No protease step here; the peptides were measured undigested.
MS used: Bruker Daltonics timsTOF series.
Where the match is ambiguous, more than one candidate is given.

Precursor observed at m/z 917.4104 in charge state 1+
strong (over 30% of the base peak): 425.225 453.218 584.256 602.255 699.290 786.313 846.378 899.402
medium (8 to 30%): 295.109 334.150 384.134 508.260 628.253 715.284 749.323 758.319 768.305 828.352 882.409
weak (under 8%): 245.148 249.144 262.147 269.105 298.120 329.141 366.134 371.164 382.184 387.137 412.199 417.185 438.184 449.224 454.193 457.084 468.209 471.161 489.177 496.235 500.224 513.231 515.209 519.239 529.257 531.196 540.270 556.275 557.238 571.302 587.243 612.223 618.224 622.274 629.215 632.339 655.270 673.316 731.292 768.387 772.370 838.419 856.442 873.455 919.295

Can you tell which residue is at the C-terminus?
Leucine or isoleucine, written L/I.

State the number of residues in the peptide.
Number of residues: 8.

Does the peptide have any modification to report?
The answer is no.

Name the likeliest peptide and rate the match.
APFHMDSL
Estimated probability: 99%
Other possibilities: nothing close

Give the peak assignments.
269.105 = int(HM), 334.150 = y3, 382.184 = int(PFH), 384.134 = int(HMD), 425.225 = a4, 453.218 = b4, 471.161 = int(HMDS), 531.196 = int(FHMD), 584.256 = b5, 602.255 = y5, 628.253 = int(PFHMD), 699.290 = b6, 715.284 = int(PFHMDS), 731.292 = y6-H2O, 749.323 = y6, 758.319 = a7, 768.305 = b7-H2O, 786.313 = b7, 828.352 = y7-H2O, 846.378 = y7, 899.402 = prec-H2O

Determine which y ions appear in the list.
y3, y5, y6 and y7.